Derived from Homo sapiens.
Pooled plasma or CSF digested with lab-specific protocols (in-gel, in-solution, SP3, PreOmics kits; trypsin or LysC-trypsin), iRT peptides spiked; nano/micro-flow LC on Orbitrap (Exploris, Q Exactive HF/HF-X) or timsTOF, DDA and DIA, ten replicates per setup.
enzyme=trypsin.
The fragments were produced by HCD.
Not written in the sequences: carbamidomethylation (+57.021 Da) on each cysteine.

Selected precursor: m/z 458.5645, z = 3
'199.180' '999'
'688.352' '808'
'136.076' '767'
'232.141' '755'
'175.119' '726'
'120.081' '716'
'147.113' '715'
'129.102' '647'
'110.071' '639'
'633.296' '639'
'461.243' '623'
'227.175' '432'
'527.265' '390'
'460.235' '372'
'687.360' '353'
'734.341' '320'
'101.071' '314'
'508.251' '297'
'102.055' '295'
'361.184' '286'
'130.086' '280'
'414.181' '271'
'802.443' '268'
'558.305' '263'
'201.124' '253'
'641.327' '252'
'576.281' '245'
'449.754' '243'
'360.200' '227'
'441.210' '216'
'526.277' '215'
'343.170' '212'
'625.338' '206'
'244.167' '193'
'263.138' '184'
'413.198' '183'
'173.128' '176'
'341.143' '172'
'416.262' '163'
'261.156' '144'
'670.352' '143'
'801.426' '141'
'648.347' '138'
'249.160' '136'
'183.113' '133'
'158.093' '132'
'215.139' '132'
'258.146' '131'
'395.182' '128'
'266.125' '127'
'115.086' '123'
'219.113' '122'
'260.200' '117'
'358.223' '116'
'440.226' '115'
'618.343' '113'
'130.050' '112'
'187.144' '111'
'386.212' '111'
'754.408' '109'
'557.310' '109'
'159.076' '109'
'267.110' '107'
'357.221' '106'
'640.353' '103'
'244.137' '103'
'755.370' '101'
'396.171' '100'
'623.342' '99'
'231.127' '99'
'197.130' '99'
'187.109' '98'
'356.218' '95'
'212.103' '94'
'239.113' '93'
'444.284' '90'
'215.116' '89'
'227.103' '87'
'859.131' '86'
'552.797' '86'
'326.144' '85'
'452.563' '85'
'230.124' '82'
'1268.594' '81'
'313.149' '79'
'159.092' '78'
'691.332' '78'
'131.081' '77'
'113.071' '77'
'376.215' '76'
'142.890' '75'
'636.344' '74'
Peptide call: HQ(deam)FLLTGDTQGR - 0.90
Mods: deamidation on Q2; Theoretical neutral mass: 1372.6735 Da; Precursor mass error: -1.4 ppm; Matched intensity: 33%; Source protein: Alpha-1B-glycoprotein (A1BG, P04217); Location: 79-90; Neutral mass: 1372.672 Da
Matched peaks: y1 +R = 175.119; y2 +G = 232.141; y3 +Q = 360.200; y4 +T = 461.243; y4(2+) = 231.127; y5 +D = 576.281; y6 +G = 633.296; y7 +T = 734.341; b2 +HQ(deam) = 267.110; b3 +F = 414.181; b4 +L = 527.265; b5 +L = 640.353; y1-NH3 = 158.093; y2-NH3 = 215.116; y3-NH3 = 343.170; b3-H2O = 396.171; a2 = 239.113; precursor-H2O(3+) = 452.563; Q immonium = 101.071; H immonium = 110.071; F immonium = 120.081